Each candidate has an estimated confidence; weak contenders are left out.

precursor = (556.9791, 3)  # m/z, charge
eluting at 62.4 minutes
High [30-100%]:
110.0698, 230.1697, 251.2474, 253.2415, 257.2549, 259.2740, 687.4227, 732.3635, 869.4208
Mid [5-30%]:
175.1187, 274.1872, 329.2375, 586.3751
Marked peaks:
- 175.1187: y1
- 274.1872: y2
- 732.3635: y6
- 869.4208: y7
- 329.2375: b1
- 586.3751: b4
- 687.4227: b5
- 110.0698: immonium H
- 230.1697: whole tag
Candidates:
1) (+229.16)-VISGTLHSNQEVR | very strong
Chemical formula: C68[13C]4H122N21[15N]O23 | Theoretical neutral mass: 1667.9158 Da | Backbone bonds with an ion: 7 of 12 | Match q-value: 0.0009 | Neutral mass: 1667.915 Da

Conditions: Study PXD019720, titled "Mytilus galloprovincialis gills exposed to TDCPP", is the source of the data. Material from Mytilus galloprovincialis was analysed. The sample: run type: fraction series; material: gills; mixed conditions: control, solvent control (acetone) and TDCPP 10 µg/L at 7 and 28 days; extract: high pH reversed-phase peptide fraction; fraction: fraction 7. enzyme=trypsin. These spectra were measured on LTQ Orbitrap Elite.